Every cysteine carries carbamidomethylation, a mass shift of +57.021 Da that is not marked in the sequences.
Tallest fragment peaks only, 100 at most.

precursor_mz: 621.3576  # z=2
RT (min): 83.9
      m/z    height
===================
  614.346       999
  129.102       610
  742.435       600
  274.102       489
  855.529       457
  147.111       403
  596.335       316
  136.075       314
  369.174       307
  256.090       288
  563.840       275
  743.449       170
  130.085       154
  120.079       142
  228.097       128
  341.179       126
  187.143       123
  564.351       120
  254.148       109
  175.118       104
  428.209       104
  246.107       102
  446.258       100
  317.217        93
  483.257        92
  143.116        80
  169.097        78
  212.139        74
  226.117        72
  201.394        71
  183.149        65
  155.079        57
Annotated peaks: y1 147.111 | y3 317.217 | y4 446.258 | y6 614.346 | y7 742.435 | y8 855.529 | y11(2+) 563.840 | b3 274.102 | y1-18 129.102 | y1-17 130.085 | y6-18 596.335 | b3-18 256.090 | b4-18 369.174 | a3 246.107 | int(PA) 169.097
Candidate sequences:
  DGTLLKPAEGIK (prob. 0.99)
PTMs: none; Molecular formula: C55H96N14O18; Protein: Titin (TTN, Q8WZ42); Observed mass: 1240.701 Da

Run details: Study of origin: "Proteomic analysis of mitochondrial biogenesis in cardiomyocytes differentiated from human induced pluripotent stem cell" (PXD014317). Organisms in this study: Homo sapiens and Mus musculus. The sample: material: iPSC-derived cardiomyocytes; time: day 115 of differentiation; extract: mitochondria-enriched protein extract. Protein cleavage by trypsin. Instrument: Q Exactive.